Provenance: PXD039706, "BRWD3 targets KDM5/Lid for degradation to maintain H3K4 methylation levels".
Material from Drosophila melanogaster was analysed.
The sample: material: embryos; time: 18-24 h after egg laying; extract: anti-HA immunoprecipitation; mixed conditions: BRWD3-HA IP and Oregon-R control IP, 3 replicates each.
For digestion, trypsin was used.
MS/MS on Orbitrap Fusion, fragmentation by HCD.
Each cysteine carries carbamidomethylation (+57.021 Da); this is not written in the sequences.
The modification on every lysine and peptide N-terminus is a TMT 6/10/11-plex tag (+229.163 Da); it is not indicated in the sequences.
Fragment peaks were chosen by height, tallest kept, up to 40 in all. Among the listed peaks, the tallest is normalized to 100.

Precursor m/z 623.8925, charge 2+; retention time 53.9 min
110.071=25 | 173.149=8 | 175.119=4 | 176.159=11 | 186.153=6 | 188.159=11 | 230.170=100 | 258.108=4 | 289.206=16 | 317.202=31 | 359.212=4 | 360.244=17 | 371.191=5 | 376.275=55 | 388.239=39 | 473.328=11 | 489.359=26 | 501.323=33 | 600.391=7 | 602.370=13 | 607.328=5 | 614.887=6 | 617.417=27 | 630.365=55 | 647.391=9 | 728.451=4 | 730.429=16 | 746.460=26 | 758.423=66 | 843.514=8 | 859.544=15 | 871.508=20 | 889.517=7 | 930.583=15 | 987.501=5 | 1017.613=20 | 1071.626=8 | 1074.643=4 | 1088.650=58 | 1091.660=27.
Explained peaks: intact tag 230.17, b5 758.42, y1 376.28, b4 630.37, b2 388.24, b3 501.32, b1 317.20, y3 617.42, y2 489.36, y4 746.46, b6 871.51, a2 360.24, a5 730.43, a1 289.21, y5 859.54, y6 930.58, a4 602.37, a3 473.33, a6 843.51, y3-17 600.39, p-18(2+) 614.89, internal-LEQ 371.19, y4-18 728.45, internal-EQ 258.11
Putative peptide: SALEQIK
Est. probability: 99%
Modified residues: only the fixed ones; Molecular formula: C50[13C]8H101N11[15N]2O16; Calculated monoisotopic mass: 1245.7698 Da; Mass error: +0.5 ppm; Share of listed intensity explained: 75%; Cleavages seen: 6 of 6; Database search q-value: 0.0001; Precursor neutral mass: 1245.770 Da